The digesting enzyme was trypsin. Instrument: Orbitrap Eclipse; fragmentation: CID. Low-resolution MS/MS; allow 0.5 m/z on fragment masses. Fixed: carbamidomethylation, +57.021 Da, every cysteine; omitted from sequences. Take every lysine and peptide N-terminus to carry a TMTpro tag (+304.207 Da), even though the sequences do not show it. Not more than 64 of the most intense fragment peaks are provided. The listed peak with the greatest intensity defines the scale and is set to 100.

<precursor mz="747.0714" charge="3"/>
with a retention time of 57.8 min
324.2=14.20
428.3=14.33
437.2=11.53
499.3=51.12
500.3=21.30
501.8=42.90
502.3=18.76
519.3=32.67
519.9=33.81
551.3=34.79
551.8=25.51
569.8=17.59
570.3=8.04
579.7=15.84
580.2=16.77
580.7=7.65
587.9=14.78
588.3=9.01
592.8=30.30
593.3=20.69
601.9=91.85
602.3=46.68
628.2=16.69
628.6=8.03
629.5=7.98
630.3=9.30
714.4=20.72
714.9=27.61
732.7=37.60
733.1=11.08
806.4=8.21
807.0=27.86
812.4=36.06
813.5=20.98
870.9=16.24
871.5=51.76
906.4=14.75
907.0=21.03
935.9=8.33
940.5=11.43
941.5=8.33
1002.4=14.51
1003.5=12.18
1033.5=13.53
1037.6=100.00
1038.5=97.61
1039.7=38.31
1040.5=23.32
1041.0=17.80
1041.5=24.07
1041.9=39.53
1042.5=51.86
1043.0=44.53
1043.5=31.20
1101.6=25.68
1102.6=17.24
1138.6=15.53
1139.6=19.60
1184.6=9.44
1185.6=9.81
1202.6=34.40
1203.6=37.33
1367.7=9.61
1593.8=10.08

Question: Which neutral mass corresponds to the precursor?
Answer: 2238.192 Da = 3 × (m/z − 1.00728).

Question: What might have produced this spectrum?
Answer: RGEPEEVTPQALEAGPVR
Probability: 99%

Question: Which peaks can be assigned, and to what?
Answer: b3++ = 324.2, y4+ = 428.3, b5++ = 437.2, y5+ = 499.3, b6++ = 501.8, y10++ = 519.3, b7++ = 551.3, y11++ = 569.8, b8++ = 601.9, y6+ = 628.2, b3-NH3+ = 630.3, b10++ = 714.4, b12++ = 806.4, y8+ = 812.4, y8+ 13C = 813.5, b13++ = 870.9, b14++ = 906.4, y9+ = 940.5, y9+ 13C = 941.5, b6+ = 1002.4, b17++ = 1033.5, y10+ = 1037.6, b7+ = 1101.6, b7+ 13C = 1102.6, y11+ = 1138.6, b8-H2O+ = 1184.6, b8-NH3+ = 1185.6, b8+ = 1202.6

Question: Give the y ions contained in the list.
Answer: y4, y5, y6, y8, y9, y10 and y11.

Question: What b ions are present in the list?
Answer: b3, b5, b6, b7, b8, b10, b12, b13, b14 and b17.